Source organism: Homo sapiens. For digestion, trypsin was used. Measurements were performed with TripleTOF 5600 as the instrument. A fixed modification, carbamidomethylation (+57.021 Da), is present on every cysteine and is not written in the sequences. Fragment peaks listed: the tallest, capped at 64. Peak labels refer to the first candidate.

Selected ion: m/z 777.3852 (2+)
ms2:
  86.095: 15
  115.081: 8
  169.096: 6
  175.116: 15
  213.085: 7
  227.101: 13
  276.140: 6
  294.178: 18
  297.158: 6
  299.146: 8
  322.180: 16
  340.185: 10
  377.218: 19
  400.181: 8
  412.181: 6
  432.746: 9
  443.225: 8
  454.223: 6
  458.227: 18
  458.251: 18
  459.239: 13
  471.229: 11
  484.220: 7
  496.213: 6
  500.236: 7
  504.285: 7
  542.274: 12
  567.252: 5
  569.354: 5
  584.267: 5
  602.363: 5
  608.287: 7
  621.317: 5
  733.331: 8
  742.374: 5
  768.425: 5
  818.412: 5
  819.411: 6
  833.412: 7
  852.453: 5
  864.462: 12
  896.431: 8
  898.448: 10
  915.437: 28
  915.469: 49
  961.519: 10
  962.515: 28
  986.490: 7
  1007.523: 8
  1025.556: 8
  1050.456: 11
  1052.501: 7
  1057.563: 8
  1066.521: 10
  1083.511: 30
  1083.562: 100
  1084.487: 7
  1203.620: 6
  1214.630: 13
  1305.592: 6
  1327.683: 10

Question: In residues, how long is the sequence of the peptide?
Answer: 14 amino acid residues.

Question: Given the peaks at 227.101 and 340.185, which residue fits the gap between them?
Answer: It works out to 113.084, which fits leucine or isoleucine (L/I) (residue mass 113.084).

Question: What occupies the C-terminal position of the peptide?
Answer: The residue is arginine (R).

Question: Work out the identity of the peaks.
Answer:
175.116: y1
504.285: y4
818.412: y7
915.469: y8
458.227: y8^2
986.490: y9
1083.562: y10
542.274: y10^2
1327.683: y12
227.101: b2
340.185: b3
471.229: b4
1066.521: y10-NH3
322.180: b3-H2O
621.317: b6-H2O
169.096: internal-PA
412.181: internal-PGQE
86.095: imm. L/I

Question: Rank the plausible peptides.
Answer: EPIMPAPGQEETVR, 99%

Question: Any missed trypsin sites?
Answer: It has none.

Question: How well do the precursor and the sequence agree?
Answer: From the calculated m/z, 777.3850, an error of +0.2 ppm follows.

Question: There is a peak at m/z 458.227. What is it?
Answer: m/z 458.227 is due to y8^2, that is, the last 8 residues (PGQEETVR), charge 2+.